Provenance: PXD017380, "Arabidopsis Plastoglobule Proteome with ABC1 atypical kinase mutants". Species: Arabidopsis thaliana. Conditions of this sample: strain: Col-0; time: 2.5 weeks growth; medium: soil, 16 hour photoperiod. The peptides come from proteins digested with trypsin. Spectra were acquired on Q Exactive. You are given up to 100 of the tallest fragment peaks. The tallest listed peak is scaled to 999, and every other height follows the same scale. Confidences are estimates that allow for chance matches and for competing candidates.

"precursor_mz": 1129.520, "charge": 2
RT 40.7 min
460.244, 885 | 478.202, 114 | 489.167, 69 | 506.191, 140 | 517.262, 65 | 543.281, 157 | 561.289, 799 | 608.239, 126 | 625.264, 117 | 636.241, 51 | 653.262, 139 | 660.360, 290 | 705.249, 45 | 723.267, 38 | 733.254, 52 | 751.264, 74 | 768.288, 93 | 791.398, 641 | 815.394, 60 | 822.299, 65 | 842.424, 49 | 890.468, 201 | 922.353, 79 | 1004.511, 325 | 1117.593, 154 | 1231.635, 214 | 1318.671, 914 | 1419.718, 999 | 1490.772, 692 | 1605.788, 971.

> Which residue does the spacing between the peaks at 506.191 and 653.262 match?
Observed difference: 147.071. Matching residue: phenylalanine (F). Residue mass: 147.068.

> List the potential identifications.
FEDNFDATSNLNVMVTPTDK
Match probability: 99%

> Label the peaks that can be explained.
1419.718 (y13), 1605.788 (y15), 1318.671 (y12), 460.244 (y4), 561.289 (y5), 1490.772 (y14), 791.398 (y7), 1004.511 (y9), 660.360 (y6), 1231.635 (y11), 890.468 (y8), 543.281 (y5-18), 1117.593 (y10), 506.191 (b4), 653.262 (b5), 625.264 (a5), 768.288 (b6), 922.353 (b8-18), 751.264 (b6-17), 489.167 (b4-17), 822.299 (b7-17), 636.241 (b5-17)